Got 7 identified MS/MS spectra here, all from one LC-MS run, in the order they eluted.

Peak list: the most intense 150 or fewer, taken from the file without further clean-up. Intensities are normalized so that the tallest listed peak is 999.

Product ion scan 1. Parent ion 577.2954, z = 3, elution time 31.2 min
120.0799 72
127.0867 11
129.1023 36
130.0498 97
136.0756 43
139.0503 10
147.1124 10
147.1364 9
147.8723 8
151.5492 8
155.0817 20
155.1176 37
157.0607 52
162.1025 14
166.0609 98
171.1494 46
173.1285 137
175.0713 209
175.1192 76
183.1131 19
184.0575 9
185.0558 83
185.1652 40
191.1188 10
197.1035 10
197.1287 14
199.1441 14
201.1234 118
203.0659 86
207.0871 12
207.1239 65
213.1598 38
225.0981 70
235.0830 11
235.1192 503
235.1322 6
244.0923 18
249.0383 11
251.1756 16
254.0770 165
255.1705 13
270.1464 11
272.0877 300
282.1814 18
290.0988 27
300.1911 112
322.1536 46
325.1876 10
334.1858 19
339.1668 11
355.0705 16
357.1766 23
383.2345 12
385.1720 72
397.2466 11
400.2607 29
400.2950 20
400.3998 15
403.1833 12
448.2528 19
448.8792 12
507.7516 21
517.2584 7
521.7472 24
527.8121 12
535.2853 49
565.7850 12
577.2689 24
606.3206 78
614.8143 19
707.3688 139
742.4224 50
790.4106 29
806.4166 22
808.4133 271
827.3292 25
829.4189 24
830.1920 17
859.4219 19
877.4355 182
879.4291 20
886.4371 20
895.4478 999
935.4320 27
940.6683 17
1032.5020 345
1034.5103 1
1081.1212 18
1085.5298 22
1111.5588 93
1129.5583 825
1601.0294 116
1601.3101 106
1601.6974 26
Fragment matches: 175.1192 y1+ | 448.2528 y4+ | 535.2853 y5+ | 606.3206 y6+ | 707.3688 y7+ | 808.4133 y8+ | 895.4478 y9+ | 1032.5020 y10+ | 1129.5583 y11+ | 614.8143 y12++ | 203.0659 b2+ | 290.0988 b3+ | 403.1833 b4+ | 790.4106 y8-H2O+ | 877.4355 y9-H2O+ | 507.7516 y10-H2O++ | 1111.5588 y11-H2O+ | 185.0558 b2-H2O+ | 272.0877 b3-H2O+ | 385.1720 b4-H2O+ | 175.0713 a2+ | 171.1494 int VV-CO | 173.1285 int SL-CO | 183.1131 int SL-H2O | 185.1652 int LV-CO | 197.1035 int HS-CO | 197.1287 int VP | 199.1441 int VV | 201.1234 int SL | 207.0871 int HS-H2O | 207.1239 int PH-CO | 213.1598 int LV | 225.0981 int HS | 235.1192 int PH | 282.1814 int SLV-H2O | 300.1911 int SLV | 322.1536 int PHS | 334.1858 int VPH
Likeliest peptide: DSSLVVPHSTTASTTAR, secure

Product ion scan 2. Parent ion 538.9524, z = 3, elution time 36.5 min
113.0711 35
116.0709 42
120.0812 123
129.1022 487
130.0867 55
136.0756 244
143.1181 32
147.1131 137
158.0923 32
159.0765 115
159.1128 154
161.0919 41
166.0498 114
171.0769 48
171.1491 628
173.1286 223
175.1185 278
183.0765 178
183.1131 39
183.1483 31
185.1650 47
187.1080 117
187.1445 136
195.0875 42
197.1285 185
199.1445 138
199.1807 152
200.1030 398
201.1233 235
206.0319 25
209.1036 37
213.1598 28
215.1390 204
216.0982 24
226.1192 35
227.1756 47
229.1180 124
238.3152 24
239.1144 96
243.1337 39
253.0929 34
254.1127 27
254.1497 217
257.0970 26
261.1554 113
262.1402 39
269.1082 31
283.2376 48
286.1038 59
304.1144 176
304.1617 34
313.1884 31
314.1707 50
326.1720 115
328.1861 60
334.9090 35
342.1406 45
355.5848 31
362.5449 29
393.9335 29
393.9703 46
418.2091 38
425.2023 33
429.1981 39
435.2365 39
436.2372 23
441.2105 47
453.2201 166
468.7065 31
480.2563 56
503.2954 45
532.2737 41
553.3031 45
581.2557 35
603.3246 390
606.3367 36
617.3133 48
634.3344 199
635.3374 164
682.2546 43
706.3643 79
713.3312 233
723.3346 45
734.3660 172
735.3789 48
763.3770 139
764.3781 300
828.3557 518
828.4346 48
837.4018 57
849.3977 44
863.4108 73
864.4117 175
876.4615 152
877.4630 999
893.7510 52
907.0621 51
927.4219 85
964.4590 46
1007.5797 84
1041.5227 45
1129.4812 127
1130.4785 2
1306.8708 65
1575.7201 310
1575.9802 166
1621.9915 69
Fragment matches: 342.1406 y3+ | 441.2105 y4+ | 706.3643 y6+ | 837.4018 y7+ | 199.1445 b2+ | 314.1707 b3+ | 209.1036 y2-H2O+ | 171.1491 a2+
Likeliest peptide: VVDLITHMHKVDHA, probable
Probably co-isolated: AQLEMSQIR, 2+, precursor 538.28. Ions: 175.1185 y1+ | 200.1030 b2+ | 313.1884 b3+ | 503.2954 y4+ | 634.3344 y5+ | 763.3770 y6+ | 876.4615 y7+

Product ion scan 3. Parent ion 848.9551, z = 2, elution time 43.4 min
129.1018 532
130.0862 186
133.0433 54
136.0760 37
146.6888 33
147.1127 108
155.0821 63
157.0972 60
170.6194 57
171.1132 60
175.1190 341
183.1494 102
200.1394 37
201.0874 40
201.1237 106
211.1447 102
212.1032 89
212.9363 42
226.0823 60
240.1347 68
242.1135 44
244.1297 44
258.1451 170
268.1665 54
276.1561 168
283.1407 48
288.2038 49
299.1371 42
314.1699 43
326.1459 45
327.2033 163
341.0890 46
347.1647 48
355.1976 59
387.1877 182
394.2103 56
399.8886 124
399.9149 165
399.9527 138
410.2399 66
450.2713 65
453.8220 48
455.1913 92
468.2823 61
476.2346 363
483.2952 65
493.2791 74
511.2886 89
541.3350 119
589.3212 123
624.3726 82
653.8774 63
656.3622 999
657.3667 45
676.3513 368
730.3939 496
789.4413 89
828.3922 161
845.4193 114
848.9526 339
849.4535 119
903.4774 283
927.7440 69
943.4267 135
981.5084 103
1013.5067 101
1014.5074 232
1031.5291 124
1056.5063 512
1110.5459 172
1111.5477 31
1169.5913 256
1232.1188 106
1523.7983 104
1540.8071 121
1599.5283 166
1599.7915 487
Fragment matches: 175.1190 y1+ | 730.3939 y6+ | 845.4193 y7+ | 1540.8071 y14+ | 157.0972 b2+ | 244.1297 b3+ | 511.2886 b6+ | 624.3726 b7+ | 828.3922 y7-NH3+ | 943.4267 y8-NH3+ | 1056.5063 y9-NH3+ | 1169.5913 y10-NH3+ | 283.1407 b4-H2O+ | 493.2791 b6-H2O+ | 129.1018 a2+ | 483.2952 a6+ | 848.9526 p++ | 242.1135 int SGP | 268.1665 int GPI | 355.1976 int SGPI | 849.4535 p++ 13C
Likeliest peptide: GVSGPIILDDEVNGRR, probable
Probably co-isolated: KGLELDPNNENC(cam)QQNLSIAEEK, 3+, precursor 848.41. Ions: 147.1127 y1+ | 276.1561 y2+ | 476.2346 y4+ | 541.3350 b5+ | 589.3212 y5+ | 656.3622 b6+ | 676.3513 y6+ | 789.4413 y7+ | 903.4774 y8+ | 1110.5459 b10+

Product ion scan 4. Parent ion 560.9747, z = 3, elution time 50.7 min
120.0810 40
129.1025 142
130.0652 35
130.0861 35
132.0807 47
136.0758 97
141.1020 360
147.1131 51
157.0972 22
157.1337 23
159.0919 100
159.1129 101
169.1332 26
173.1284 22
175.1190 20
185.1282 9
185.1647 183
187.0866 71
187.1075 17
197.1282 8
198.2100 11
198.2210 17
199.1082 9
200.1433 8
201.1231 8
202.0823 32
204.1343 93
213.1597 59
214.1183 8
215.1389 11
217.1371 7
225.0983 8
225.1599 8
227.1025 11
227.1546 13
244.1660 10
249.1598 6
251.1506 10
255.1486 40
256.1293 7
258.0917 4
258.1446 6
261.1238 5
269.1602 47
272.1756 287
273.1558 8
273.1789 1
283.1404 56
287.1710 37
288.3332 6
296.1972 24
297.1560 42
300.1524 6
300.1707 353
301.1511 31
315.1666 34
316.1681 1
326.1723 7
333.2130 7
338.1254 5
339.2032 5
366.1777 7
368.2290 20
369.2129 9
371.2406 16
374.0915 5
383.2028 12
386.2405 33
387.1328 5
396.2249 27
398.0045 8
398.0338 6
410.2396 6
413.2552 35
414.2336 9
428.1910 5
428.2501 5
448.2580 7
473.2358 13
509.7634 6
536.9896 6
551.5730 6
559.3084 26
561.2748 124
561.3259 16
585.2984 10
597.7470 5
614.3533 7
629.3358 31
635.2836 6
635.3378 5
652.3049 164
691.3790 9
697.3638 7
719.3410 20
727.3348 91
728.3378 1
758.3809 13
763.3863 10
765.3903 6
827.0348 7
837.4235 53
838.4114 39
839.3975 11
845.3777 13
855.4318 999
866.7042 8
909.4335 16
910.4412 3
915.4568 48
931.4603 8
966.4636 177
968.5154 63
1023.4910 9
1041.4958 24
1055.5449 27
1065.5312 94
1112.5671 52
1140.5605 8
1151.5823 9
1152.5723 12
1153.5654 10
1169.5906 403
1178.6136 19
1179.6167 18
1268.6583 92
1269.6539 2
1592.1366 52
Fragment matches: 147.1131 y1+ | 204.1343 y2+ | 473.2358 y5+ | 629.3358 y6+ | 758.3809 y7+ | 855.4318 y8+ | 968.5154 y9+ | 1055.5449 y10+ | 1112.5671 y11+ | 1169.5906 y12+ | 585.2984 y12++ | 1268.6583 y13+ | 691.3790 y14++ | 300.1707 b2+ | 413.2552 b3+ | 129.1025 y1-H2O+ | 130.0861 y1-NH3+ | 187.1075 y2-NH3+ | 301.1511 y3-H2O+ | 837.4235 y8-H2O+ | 838.4114 y8-NH3+ | 1151.5823 y12-H2O+ | 1152.5723 y12-NH3+ | 272.1756 a2+ | 157.0972 int VG | 173.1284 int SI-CO | 185.1647 int LV-CO | 199.1082 int PE-CO | 201.1231 int SI | 202.0823 int GGS | 213.1597 int LV | 214.1183 int VGG | 227.1025 int PE | 258.1446 int GSI | 315.1666 int GGSI | 383.2028 int PER | 652.3049 int PERGPD | 159.0919 immonium W | 273.1789 a2+ 13C | 316.1681 int GGSI 13C | 1153.5654 y12-NH3+ 13C | 1269.6539 y13+ 13C
Likeliest peptide: IWLVGGSIPERGPDGK, secure

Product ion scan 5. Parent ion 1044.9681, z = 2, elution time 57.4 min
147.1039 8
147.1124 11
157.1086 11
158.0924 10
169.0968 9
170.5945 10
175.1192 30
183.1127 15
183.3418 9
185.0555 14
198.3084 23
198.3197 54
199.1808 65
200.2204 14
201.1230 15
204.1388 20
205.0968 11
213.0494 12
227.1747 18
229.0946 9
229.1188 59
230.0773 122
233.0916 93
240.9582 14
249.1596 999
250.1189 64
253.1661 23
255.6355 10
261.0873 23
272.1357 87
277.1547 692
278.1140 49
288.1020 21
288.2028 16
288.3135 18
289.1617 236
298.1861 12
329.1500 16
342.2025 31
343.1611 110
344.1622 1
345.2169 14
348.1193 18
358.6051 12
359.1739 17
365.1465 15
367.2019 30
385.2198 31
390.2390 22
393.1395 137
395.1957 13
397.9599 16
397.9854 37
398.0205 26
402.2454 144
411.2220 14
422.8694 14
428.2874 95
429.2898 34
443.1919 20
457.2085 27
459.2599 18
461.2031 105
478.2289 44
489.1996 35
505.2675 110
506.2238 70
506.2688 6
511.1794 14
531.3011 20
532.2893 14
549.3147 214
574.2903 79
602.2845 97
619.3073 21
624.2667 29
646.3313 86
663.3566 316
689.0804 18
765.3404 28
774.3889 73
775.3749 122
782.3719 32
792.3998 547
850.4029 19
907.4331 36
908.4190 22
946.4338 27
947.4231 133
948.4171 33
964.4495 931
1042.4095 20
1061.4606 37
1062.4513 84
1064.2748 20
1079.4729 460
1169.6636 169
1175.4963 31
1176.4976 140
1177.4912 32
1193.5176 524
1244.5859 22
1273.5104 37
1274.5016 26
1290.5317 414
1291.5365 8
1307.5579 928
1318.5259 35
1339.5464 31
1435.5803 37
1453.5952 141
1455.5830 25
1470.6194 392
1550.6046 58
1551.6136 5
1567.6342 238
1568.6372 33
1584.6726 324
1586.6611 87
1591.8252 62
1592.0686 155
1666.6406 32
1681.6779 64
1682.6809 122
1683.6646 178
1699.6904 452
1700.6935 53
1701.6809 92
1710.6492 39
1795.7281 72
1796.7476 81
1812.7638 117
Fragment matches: 289.1617 y2+ | 402.2454 y3+ | 549.3147 y4+ | 663.3566 y5+ | 792.3998 y6+ | 907.4331 y7+ | 964.4495 y8+ | 1079.4729 y9+ | 1193.5176 y10+ | 1307.5579 y11+ | 1470.6194 y12+ | 1584.6726 y13+ | 1699.6904 y14+ | 1812.7638 y15+ | 277.1547 b2+ | 390.2390 b3+ | 505.2675 b4+ | 619.3073 b5+ | 782.3719 b6+ | 272.1357 y2-NH3+ | 385.2198 y3-NH3+ | 531.3011 y4-H2O+ | 532.2893 y4-NH3+ | 646.3313 y5-NH3+ | 774.3889 y6-H2O+ | 775.3749 y6-NH3+ | 946.4338 y8-H2O+ | 947.4231 y8-NH3+ | 1061.4606 y9-H2O+ | 1062.4513 y9-NH3+ | 1175.4963 y10-H2O+ | 1176.4976 y10-NH3+ | 1290.5317 y11-NH3+ | 1453.5952 y12-NH3+ | 1567.6342 y13-NH3+ | 1681.6779 y14-H2O+ | 1682.6809 y14-NH3+ | 602.2845 b5-NH3+ | 765.3404 b6-NH3+ | 249.1596 a2+ | 199.1808 int LI-CO | 201.1230 int ID-CO | 227.1747 int LI | 229.0946 int NN | 229.1188 int ID | 230.0773 int DN | 250.1189 int NY-CO | 278.1140 int NY | 342.2025 int LID | 343.1611 int IDN | 393.1395 int DNY | 506.2238 int IDNY | 344.1622 int IDN 13C | 506.2688 b4+ 13C | 1177.4912 y10-NH3+ 13C | 1291.5365 y11-NH3+ 13C | 1568.6372 y13-NH3+ 13C | 1700.6935 y14+ 13C
Likeliest peptide: YLIDNYNNDGDENFLRN, secure

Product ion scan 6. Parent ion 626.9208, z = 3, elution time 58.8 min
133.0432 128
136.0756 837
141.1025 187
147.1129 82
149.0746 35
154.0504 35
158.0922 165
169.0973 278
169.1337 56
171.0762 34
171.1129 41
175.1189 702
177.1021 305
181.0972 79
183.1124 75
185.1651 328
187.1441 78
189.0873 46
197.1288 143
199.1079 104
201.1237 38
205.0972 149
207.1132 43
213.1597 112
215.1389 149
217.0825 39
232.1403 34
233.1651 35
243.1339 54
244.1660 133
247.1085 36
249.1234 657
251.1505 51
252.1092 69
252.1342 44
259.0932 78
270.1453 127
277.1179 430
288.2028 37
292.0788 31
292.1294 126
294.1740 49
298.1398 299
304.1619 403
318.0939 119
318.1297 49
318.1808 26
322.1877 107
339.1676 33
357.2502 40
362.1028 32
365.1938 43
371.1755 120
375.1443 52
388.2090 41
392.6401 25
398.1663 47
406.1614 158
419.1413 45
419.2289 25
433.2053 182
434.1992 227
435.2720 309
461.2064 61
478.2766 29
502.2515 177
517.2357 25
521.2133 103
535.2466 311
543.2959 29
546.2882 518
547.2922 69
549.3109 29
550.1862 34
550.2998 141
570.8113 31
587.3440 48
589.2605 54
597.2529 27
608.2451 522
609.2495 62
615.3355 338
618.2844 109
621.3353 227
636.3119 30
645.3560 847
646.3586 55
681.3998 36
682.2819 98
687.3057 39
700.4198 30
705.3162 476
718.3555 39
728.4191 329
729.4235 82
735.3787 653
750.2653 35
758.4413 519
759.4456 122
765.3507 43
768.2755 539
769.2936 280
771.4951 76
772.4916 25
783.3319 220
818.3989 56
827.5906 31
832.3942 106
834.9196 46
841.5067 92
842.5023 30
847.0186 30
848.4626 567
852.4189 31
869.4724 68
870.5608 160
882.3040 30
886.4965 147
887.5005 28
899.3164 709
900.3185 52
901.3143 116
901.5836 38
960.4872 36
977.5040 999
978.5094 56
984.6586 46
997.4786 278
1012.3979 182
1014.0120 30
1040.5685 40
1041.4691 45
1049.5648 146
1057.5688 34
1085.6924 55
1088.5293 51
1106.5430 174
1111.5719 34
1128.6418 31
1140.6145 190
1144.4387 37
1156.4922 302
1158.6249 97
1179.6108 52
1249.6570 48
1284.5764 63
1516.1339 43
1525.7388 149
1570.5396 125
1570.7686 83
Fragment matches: 175.1189 y1+ | 232.1403 y2+ | 521.2133 y4+ | 608.2451 y5+ | 768.2755 y6+ | 899.3164 y7+ | 1012.3979 y8+ | 205.0972 b2+ | 318.1808 b3+ | 419.2289 b4+ | 158.0922 y1-NH3+ | 375.1443 y3-NH3+ | 750.2653 y6-H2O+ | 177.1021 a2+ | 133.0432 immonium C(cam) | 609.2495 y5+ 13C | 900.3185 y7+ 13C
Likeliest peptide: GFLTSDDMIMC(cam)SEC(cam)GR, probable
Probably co-isolated: IHHNILLSETPAEYQIVIEER, 4+, precursor 626.83. Ions: 251.1505 b2+ | 304.1619 y2+ | 388.2090 b3+ | 433.2053 y3+ | 502.2515 b4+ | 546.2882 y4+ | 615.3355 b5+ | 645.3560 y5+ | 728.4191 b6+ | 758.4413 y6+ | 841.5067 b7+ | 886.4965 y7+ | 1049.5648 y8+ | 1158.6249 b10+

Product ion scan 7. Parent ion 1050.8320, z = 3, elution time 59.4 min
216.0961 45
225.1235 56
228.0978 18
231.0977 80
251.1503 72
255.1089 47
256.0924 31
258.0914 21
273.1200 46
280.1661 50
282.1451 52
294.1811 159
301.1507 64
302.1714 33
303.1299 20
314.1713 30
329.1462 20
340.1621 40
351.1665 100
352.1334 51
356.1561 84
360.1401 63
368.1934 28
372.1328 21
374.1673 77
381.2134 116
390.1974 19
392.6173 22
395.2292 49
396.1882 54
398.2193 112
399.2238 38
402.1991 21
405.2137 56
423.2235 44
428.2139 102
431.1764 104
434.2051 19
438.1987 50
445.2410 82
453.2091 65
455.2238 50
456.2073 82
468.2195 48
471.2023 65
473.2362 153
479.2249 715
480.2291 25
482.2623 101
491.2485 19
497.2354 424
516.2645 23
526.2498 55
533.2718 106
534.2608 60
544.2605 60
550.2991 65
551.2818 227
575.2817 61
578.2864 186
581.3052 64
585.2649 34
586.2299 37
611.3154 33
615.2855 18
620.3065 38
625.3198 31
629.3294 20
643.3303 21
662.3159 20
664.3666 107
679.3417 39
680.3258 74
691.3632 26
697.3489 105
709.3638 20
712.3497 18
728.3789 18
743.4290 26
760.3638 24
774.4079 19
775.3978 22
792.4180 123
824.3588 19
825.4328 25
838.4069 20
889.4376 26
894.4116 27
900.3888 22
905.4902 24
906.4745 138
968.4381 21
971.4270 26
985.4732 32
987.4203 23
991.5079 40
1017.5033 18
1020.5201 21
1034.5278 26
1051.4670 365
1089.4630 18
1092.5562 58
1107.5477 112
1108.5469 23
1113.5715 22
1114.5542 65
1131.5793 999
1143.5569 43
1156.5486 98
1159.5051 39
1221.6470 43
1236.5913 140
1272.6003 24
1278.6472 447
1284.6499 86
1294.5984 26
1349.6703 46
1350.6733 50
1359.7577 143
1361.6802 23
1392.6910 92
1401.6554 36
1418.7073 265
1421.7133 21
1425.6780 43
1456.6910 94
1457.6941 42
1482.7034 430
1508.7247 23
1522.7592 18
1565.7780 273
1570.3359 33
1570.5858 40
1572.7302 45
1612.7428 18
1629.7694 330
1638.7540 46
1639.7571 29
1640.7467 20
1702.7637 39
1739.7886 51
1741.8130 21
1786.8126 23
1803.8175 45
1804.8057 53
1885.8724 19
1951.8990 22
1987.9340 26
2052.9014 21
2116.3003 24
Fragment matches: 390.1974 y3+ | 491.2485 y4+ | 578.2864 y5+ | 691.3632 y6+ | 792.4180 y7+ | 905.4902 y8+ | 1020.5201 y9+ | 1107.5477 y10+ | 1236.5913 y11+ | 1349.6703 y12+ | 231.0977 b2+ | 360.1401 b3+ | 431.1764 b4+ | 544.2605 b5+ | 643.3303 b6+ | 1629.7694 b15+ | 473.2362 y4-H2O+ | 774.4079 y7-H2O+ | 775.3978 y7-NH3+ | 889.4376 y17-NH3++ | 526.2498 b5-H2O+ | 625.3198 b6-H2O+ | 1612.7428 b15-NH3+ | 516.2645 a5+ | 1108.5469 y10+ 13C | 1350.6733 y12+ 13C
Likeliest peptide: TEEALVPC(cam)NVDKDASTAIESDITLSTNEK, probable
Probably co-isolated: ATSNVFGM(ox)FPQNQIQEFK, 2+, precursor 1051.50. Ions: 294.1811 y2+ | 374.1673 b4+ | 423.2235 y3+ | 551.2818 y4+ | 620.3065 b6+ | 664.3666 y5+ | 824.3588 b8+ | 971.4270 b9+ | 1034.5278 y8+ | 1131.5793 y9+ | 1278.6472 y10+ | 1425.6780 y11+ | 1482.7034 y12+

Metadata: The sample under study is from Schistosoma mansoni. Experimental condition: material: esophageal fragment; time: adult, 45 days after mouse infection. The protease here was trypsin.